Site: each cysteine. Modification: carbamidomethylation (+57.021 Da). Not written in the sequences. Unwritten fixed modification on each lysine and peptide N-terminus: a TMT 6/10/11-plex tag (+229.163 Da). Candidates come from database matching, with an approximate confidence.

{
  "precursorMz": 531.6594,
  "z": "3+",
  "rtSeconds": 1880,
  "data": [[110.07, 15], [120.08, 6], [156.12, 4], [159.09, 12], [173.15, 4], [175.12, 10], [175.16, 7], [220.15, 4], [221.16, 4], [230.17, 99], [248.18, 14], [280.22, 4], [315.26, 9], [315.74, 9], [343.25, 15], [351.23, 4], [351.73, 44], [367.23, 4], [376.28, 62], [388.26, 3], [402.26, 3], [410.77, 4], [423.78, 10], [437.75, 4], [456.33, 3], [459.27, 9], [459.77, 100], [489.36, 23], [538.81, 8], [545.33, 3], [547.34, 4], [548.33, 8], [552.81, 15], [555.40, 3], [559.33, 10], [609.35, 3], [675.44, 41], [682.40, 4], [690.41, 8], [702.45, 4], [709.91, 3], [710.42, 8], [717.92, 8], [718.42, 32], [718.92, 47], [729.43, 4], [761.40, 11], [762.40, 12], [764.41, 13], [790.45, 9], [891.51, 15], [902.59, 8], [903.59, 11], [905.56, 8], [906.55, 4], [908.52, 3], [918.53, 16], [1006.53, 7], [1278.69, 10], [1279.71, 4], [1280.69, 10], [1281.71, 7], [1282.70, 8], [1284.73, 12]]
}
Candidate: KDTDWLK (0.99)
Modifications: only the fixed ones; Monoisotopic mass: 1591.9542 Da; Mass error: +1.3 ppm; Bond coverage: 5 of 6; Protein match: Collectin-12 (COLEC12, Q5KU26); Protein positions: 253-259; Measured neutral mass: 1591.956 Da; Order taken from the database: K1-D2
Fragment ions: 459.77 b4++, 230.17 tag ion, 376.28 y1, 351.73 b2++, 675.44 y3, 489.36 y2, 918.53 b4, 552.81 b5++, 891.51 y5, 159.09 Imm-W, 702.45 b2, 609.35 b6++, 402.26 b3++

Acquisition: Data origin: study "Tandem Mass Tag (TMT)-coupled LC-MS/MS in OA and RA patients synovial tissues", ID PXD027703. Sample species: Homo sapiens. The sample: run type: fraction series; material: synovial tissue; mixed groups: rheumatoid arthritis pools and osteoarthritis pools; extract: high pH reversed-phase peptide fraction. The digestion used trypsin. The fragmentation method was HCD, and the measurements were made on Q Exactive.